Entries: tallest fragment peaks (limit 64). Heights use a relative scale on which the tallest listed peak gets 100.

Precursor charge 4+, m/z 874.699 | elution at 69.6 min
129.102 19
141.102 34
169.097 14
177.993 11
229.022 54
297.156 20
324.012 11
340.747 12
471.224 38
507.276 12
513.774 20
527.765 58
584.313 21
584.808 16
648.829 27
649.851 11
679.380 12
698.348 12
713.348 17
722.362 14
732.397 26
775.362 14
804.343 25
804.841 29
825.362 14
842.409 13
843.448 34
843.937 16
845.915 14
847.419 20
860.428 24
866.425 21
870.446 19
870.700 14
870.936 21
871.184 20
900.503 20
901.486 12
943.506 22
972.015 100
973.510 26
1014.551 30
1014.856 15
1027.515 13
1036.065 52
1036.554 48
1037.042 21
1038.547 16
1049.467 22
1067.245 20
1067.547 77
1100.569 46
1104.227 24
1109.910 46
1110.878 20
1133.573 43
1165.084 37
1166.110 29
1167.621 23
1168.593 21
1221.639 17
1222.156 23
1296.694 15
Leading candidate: PAQSASRENLLEEQGSIALRQEQIDNQTRIT
Probability: 90%
Modifications: none | Monoisotopic mass: 3494.7714 Da | Intensity explained: 49% | Measured neutral mass: 3494.767 Da | Order taken from the database: S4-R7, E8-N9, S16-I17, A18-I24, N26-T31
Fragment matches: 732.397 (y6); 847.419 (y7 +D); 843.448 (y14 2+); 943.506 (y16 2+ +SI); 972.015 (y17 2+ +G); 1100.569 (y19 2+ +EQ); 1165.084 (y20 2+ +E); 1221.639 (y21 2+ +L); 1109.910 (y29 3+); 1133.573 (y30 3+ +A); 169.097 (b2 +PA); 297.156 (b3 +Q); 698.348 (b7); 471.224 (b9 2+ +EN); 527.765 (b10 2+ +L); 1167.621 (b11 +L); 584.313 (b11 2+); 648.829 (b12 2+ +E); 713.348 (b13 2+ +E); 1027.515 (y18-NH3 2+); 1067.547 (b20-NH3 2+); 141.102 (a2); 870.446 (precursor-NH3 4+); 870.700 (precursor-NH3 4+ 13C)

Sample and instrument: Sample: Homo sapiens. Conditions of this sample: material: frontal cortex; clinical group: Alzheimer's disease. The proteins had been digested by Lys-N. Spectra were acquired by HCD fragmentation; the instrument was Orbitrap Eclipse.